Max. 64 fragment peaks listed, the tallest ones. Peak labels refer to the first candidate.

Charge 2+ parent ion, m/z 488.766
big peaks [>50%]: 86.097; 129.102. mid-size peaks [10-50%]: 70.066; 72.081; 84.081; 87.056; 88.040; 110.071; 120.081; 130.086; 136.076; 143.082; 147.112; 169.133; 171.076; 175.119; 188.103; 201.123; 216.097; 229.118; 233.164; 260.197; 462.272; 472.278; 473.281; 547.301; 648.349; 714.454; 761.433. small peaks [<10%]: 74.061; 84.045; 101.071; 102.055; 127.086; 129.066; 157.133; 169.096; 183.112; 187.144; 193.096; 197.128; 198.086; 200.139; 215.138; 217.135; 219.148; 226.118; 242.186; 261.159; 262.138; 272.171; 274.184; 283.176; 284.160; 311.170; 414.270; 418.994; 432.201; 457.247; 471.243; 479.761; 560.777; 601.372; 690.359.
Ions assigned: 72.081 -> V immonium, 74.061 -> T immonium, 86.097 -> L/I immonium, 87.056 -> a(1), 175.119 -> y(1), 188.103 -> a(2), 198.086 -> b(2)-H2O, 216.097 -> b(2), 274.184 -> y(2), 311.170 -> b(3)-H2O, 479.761 -> parent-H2O 2+, 547.301 -> y(4), 648.349 -> y(5), 761.433 -> y(6)
ID: NTLTC(+57.02)IVR
ID confidence: 99%
Runners-up: none found
Elemental formula: C40H73N13O13S; Monoisotopic mass: 975.5172 Da; Cleavages seen: 5 of 7; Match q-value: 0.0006; Source protein: Acyl-coenzyme A oxidase (A0A7M7G294); Location: 498-505; Organism: Nasonia vitripennis; Observed mass: 975.517 Da; Order not shown by the fragments: N1-T2, C5-I6

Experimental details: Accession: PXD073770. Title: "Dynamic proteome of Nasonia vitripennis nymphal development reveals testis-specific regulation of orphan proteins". The sample material stems from Nasonia vitripennis. The protease used was trypsin. The spectra were recorded on Q Exactive HF.